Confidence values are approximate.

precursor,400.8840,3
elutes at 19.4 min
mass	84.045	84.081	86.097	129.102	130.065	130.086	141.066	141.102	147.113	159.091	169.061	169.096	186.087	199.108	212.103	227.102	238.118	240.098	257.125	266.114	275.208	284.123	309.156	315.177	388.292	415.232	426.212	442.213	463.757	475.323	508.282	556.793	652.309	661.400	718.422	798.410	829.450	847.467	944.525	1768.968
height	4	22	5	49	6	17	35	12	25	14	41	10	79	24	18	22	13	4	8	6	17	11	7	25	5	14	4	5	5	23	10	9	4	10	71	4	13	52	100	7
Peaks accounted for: 147.113 y1+ +K | 275.208 y2+ +K | 388.292 y3+ +L | 475.323 y4+ +S | 661.400 y5+ +W | 718.422 y6+ +G | 847.467 y7+ +E | 944.525 y8+ +P | 508.282 y9++ +A | 186.087 b2+ +AN | 257.125 b3+ +A | 129.102 y1-H2O+ | 130.086 y1-NH3+ | 829.450 y7-H2O+ | 415.232 y7-H2O++ | 463.757 y8-H2O++ | 556.793 y10-NH3++ | 169.061 b2-NH3+ | 240.098 b3-NH3+ | 141.102 int AP-CO | 169.096 int AP | 199.108 int PE-CO | 227.102 int PE | 266.114 int PEG-H2O | 284.123 int PEG | 84.045 imm. E-H2O | 84.081 imm. K-NH3 | 86.097 imm. L/I | 159.091 imm. W
Leading candidate: ANAPEGWSLKK
Probability correct: 0.99
Modified residues: none
Molecular formula: C54H85N15O16
Calculated mass: 1199.6299 Da
Error: +0.2 ppm
Matched intensity: 84%
Source protein: 2,3-bisphosphoglycerate-independent phosphoglycerate mutase (SMACR_03693, A0A8S9A4J1)
Organism: Sordaria macrospora
Residues the ladder does not order: A1-N2

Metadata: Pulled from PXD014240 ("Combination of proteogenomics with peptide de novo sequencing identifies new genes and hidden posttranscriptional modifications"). Source species: Sordaria macrospora. Experimental condition: strain: R19027 (wild type); genotype: wild type; genome: PRJNA391581; material: mycelium; time: 7 days; medium: BMM liquid medium; method: trypsin digestion, pH 8. Proteins were proteolysed with trypsin.